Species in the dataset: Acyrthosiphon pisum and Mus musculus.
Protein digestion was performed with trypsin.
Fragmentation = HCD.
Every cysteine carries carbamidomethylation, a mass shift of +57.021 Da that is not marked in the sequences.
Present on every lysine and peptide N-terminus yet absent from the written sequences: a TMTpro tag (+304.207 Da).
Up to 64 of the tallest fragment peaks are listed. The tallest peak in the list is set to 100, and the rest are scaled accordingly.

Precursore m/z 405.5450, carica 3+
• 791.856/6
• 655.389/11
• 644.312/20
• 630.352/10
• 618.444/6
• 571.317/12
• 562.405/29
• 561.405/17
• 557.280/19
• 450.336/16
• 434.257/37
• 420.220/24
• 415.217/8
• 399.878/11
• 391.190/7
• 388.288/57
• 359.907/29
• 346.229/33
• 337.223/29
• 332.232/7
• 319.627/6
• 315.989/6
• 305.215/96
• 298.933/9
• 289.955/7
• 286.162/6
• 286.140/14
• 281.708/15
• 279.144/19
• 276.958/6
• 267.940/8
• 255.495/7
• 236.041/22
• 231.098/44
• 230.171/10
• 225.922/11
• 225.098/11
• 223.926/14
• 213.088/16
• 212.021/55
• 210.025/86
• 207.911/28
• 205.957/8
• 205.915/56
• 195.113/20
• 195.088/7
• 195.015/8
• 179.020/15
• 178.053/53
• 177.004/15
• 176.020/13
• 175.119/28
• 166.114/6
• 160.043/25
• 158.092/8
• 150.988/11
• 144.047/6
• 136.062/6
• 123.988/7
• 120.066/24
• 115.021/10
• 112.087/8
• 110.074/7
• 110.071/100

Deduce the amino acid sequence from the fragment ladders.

Precursor neutral mass is 1213.613 Da (m/z 405.5450, charge state 3+).

y ladder from the C-terminus, baseline water + proton = 19.018:
y1 175.119: +156.101 = R
y 420.220: +245.101 = a gap, perhaps M + N
y 557.280: +137.060 = H
y 644.312: +87.032 = S
From the final y ion to the full peptide (MH+): 570.31 = a gap, perhaps E + H, after taking off the terminal +304.21

b series | from N-terminus | start H+ (1.007):
b1 434.257: +433.250 = E with the terminal +304.21
b2 571.317: +137.060 = H

Partial sequence: EHSH[gap 245.101]R.

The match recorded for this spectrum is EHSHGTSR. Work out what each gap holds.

Gap 245.101 -> GTS (245.101)
The peptide's calculated mass is 1213.612 Da.

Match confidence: very strong
Fragment annotation: [(110.071, "immonium H"), (305.215, "whole tag"), (434.257, "b1"), (175.119, "y1"), (420.220, "y4"), (644.312, "y6"), (279.144, "y5++"), (557.280, "y5"), (571.317, "b2"), (630.352, "a3"), (112.087, "immonium R-NH3"), (158.092, "y1-NH3"), (391.190, "y7++"), (286.162, "b2++")]